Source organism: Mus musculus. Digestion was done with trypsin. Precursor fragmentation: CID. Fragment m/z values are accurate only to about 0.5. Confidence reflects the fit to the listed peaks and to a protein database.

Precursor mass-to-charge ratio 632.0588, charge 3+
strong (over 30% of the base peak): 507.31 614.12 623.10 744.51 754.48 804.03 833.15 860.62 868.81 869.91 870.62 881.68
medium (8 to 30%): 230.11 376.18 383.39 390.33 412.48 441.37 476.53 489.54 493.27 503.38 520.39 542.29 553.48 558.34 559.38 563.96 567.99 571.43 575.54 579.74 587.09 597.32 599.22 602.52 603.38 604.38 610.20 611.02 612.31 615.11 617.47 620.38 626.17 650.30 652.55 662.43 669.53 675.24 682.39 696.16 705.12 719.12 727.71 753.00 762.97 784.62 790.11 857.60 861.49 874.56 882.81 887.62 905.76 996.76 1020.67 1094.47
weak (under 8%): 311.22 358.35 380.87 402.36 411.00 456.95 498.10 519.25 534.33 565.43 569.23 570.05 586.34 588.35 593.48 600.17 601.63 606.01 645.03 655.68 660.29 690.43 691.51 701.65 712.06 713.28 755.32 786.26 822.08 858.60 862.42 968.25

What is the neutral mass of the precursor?
Using (m/z − 1.00728) × 3, the mass is 1893.155 Da.

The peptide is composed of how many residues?
15 residues.

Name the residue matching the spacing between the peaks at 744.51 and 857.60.
Taking the difference yields 113.09, in agreement with leucine or isoleucine (L/I), residue mass 113.08.

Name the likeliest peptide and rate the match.
(tmt)-C(cam)LQLLRPGGVLAVLR - secure, 99%

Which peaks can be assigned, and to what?
b1 = 390.33, y9(2+) or y4-NH3 = 441.37, b2 = 503.38, b6(2+) = 507.31, y5-H2O = 553.48, y5 = 571.43, a3 = 603.38, prec-H2O(3+) = 626.17, y6-H2O = 652.55, b10(2+) = 662.43, b11(2+) = 719.12, b4 = 744.51, y14(2+) = 753.00, b12(2+) = 754.48, y8 = 784.62, b13(2+) = 804.03, b5 = 857.60, b5 iso1 = 858.60, b14(2+) = 860.62, y9 = 881.68, y9 iso1 = 882.81

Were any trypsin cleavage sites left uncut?
No, none.

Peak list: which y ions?
y5, y8, y9 and y14.